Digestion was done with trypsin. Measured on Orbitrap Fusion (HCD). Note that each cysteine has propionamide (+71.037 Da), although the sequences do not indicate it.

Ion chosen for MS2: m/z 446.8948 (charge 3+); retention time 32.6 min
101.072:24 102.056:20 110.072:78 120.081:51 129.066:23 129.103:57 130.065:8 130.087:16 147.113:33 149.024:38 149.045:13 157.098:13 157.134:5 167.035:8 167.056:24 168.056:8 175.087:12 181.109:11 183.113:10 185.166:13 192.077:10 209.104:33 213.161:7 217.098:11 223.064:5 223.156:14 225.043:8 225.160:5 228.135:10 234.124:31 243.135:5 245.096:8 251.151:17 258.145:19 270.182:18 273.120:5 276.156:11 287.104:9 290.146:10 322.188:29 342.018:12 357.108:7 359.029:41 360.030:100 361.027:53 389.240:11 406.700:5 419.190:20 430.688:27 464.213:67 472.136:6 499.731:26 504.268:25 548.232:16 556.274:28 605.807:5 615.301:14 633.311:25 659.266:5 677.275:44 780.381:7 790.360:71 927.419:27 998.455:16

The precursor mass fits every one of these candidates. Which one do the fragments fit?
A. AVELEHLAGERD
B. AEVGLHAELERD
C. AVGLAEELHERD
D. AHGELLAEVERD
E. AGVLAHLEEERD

E

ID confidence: near certain
Labelled peaks: y2 at 290.146, y3 at 419.190, y4 at 548.232, y5 at 677.275, y6 at 790.360, y7 at 927.419, y7++ at 464.213, y8 at 998.455, y8++ at 499.731, y9++ at 556.274, y10++ at 605.807, b2 at 129.066, b3 at 228.135, y2-NH3 at 273.120, y5-H2O at 659.266, a2 at 101.072, GVL internal at 270.182, LAH internal at 322.188, imm(E) at 102.056, imm(H) at 110.072